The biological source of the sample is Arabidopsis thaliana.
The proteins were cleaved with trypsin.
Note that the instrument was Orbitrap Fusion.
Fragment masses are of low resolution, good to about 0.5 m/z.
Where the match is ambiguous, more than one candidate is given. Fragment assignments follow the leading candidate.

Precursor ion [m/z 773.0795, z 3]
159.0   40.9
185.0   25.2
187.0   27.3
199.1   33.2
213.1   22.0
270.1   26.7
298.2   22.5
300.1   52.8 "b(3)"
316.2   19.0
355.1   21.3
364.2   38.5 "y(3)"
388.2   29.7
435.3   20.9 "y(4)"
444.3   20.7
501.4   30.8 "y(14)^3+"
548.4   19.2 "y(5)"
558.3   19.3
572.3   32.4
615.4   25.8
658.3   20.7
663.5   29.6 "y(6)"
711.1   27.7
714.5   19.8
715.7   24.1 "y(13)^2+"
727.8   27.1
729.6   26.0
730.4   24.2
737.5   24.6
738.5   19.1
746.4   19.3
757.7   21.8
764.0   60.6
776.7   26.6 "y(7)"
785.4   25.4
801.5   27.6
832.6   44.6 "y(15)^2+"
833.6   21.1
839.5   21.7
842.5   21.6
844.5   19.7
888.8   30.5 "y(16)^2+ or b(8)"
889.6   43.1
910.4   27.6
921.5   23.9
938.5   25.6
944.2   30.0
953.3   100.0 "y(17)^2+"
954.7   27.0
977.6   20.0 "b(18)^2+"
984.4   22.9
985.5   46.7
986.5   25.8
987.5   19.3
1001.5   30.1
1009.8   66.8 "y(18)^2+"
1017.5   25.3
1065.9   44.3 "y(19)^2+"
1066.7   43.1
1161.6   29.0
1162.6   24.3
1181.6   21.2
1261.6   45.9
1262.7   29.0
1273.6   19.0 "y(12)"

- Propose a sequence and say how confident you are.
  * SVLIQLYARPDDAVLDLAC(+57.02)GK: 99%

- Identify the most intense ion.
  What appears at m/z 953.3 is y(17)^2+, namely the last 17 residues (QLYARPDDAVLDLACGK), charge 2+.